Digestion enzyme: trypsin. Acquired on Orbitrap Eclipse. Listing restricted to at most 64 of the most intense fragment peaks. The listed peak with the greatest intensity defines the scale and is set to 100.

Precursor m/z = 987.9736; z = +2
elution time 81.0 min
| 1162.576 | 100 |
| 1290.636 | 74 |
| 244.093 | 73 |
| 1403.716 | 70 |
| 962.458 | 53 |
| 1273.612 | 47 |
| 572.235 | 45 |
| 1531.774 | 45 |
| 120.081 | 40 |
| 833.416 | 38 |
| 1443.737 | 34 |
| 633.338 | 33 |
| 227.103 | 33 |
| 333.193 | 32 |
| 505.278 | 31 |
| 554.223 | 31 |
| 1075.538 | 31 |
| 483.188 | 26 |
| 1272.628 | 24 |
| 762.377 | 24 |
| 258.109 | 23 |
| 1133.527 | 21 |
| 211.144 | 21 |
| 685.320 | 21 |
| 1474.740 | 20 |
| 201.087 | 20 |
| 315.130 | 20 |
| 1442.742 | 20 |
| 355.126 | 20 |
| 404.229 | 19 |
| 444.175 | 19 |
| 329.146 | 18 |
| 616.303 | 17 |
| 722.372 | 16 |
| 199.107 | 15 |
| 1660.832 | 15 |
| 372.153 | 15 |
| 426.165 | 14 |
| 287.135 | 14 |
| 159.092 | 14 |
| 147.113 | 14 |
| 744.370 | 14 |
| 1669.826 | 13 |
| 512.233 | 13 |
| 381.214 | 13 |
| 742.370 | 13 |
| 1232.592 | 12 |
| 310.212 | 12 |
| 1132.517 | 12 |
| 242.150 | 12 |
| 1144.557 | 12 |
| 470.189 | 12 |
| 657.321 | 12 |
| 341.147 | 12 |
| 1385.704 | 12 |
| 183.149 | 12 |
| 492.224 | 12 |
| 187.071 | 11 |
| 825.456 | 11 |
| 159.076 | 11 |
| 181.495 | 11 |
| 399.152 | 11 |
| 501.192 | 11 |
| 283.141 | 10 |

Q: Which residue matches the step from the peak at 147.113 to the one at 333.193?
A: Taking the difference yields 186.080, in agreement with tryptophan (W), residue mass 186.079.

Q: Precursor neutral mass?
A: Taking the proton mass 1.00728 off the m/z and then multiplying by 2 gives 1973.933 Da.

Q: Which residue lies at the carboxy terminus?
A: K (lysine).

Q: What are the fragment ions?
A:
147.113  y1 +K
333.193  y2 +W
404.229  y3 +A
505.278  y4 +T
633.338  y5 +Q
762.377  y6 +E
833.416  y7 +A
962.458  y8 +E
1075.538  y9 +L
1162.576  y10 +S
1290.636  y11 +Q
1403.716  y12 +I
1474.740  y13 +A
1531.774  y14 +G
1660.832  y15 +E
244.093  b3 +AGD
315.130  b4 +A
444.175  b5 +E
501.192  b6 +G
572.235  b7 +A
685.320  b8 +I
616.303  y5-17
744.370  y6-18
1144.557  y10-18
1272.628  y11-18
1273.612  y11-17
1385.704  y12-18
426.165  b5-18
483.188  b6-18
554.223  b7-18
287.135  a4
657.321  a8
159.076  internal DA-28
187.071  internal DA
201.087  internal AE
242.150  internal IQ
258.109  internal EQ
329.146  internal AEQ
159.092  immonium W

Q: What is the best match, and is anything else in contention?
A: AGDAEGAIQSLEAEQTAWK (confidence 99%)

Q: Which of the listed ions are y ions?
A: y1, y2, y3, y4, y5, y6, y7, y8, y9, y10, y11, y12, y13, y14 and y15.

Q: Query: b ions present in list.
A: b3, b4, b5, b6, b7 and b8.

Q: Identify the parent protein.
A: Signal recognition particle subunit SRP72 (TGME49_275802, S8GJ89), residues 498 to 516.